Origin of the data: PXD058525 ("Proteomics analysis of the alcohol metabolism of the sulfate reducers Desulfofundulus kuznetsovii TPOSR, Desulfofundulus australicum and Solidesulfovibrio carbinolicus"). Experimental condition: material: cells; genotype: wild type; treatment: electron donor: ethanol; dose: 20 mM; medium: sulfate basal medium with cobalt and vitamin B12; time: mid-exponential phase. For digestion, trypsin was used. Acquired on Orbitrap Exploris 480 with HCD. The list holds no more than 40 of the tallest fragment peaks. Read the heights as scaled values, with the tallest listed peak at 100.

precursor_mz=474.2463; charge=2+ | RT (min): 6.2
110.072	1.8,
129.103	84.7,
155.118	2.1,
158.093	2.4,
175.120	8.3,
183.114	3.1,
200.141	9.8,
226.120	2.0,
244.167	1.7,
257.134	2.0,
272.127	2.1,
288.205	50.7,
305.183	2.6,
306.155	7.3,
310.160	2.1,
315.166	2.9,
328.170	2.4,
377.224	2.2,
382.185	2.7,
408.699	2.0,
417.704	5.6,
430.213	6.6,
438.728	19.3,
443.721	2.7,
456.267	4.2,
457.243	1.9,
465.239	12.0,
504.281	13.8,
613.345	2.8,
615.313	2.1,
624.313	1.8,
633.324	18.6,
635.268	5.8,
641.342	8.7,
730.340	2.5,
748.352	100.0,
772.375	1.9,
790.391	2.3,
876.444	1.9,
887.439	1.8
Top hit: AKDESREI, 99%
PTMs: none
Formula: C38H66N12O16
Mass error: +6.4 ppm
Matched intensity: 47%
Backbone bonds with an ion: 5 of 7
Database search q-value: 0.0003
From protein: Acyl-CoA synthetase (C3Y92_09050, A0A4P6HLD0)
Assigned peaks: y4 = 504.281 | y5 = 633.324 | y6 = 748.352 | y7 = 876.444 | y7^2+ = 438.728 | b2 = 200.141 | b3 = 315.166 | b7^2+ = 408.699 | y5-H2O = 615.313 | y6-H2O = 730.340 | y7-NH3^2+ = 430.213 | b2-NH3 = 183.114 | p-H2O^2+ = 465.239